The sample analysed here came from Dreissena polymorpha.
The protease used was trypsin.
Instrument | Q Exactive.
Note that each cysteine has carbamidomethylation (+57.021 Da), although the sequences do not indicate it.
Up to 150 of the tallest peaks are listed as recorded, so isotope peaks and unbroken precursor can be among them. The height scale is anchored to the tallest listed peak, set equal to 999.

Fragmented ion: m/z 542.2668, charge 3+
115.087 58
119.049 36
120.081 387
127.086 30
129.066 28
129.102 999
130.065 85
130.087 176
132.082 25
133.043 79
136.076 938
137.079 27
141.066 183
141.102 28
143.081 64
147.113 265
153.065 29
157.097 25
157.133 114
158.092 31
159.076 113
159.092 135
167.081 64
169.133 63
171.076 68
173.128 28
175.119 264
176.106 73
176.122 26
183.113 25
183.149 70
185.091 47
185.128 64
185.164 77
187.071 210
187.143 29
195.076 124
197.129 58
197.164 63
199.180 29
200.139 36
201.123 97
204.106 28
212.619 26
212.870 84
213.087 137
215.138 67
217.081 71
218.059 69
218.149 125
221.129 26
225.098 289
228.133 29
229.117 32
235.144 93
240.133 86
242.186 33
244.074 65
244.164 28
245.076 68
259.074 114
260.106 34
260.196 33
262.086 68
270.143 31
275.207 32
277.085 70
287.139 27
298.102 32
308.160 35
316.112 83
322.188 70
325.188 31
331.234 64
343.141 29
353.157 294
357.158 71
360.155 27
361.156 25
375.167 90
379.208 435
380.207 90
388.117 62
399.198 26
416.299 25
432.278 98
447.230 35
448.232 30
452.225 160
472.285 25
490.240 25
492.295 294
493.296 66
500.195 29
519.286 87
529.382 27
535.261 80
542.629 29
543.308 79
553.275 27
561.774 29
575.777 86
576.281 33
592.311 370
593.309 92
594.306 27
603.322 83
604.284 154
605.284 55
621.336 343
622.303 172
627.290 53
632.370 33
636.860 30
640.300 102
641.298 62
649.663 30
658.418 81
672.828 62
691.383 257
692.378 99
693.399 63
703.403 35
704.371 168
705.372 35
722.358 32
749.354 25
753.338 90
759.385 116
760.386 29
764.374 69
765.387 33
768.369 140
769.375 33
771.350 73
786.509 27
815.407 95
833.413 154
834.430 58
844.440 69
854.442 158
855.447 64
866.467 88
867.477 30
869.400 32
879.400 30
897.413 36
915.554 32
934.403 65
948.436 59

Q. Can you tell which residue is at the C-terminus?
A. Lysine (K).

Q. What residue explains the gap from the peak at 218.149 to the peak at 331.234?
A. Delta = 113.085; match: leucine or isoleucine (L/I) (residue mass 113.084).

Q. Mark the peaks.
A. 147.11 = y1+ +K | 218.15 = y2+ +A | 331.23 = y3+ +L | 432.28 = y4+ +T | 592.31 = y5+ +C | 691.38 = y6+ +V | 854.44 = y7+ +Y | 225.10 = b2+ +SH | 353.16 = b3+ +Q | 452.23 = b4+ +V | 553.28 = b5+ +T | 640.30 = b6+ +S | 771.35 = b7+ +M | 934.40 = b8+ +Y | 129.10 = y1-H2O+ | 130.09 = y1-NH3+ | 200.14 = y2-H2O+ | 201.12 = y2-NH3+ | 535.26 = b5-H2O+ | 753.34 = b7-H2O+ | 343.14 = int VCT-H2O | 357.16 = int CTL-H2O | 361.16 = int VCT | 375.17 = int CTL | 133.04 = imm. C(cam) | 136.08 = imm. Y | 137.08 = imm. Y isotope | 593.31 = y5+ isotope | 641.30 = b6+ isotope | 855.45 = y7+ isotope

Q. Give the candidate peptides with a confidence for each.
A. SHQVTSMYVCTLAK - 99%

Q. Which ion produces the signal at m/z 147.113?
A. m/z 147.113, ion y1+, the last residue (K), charge 1+.

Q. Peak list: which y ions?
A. y1, y2, y3, y4, y5, y6 and y7.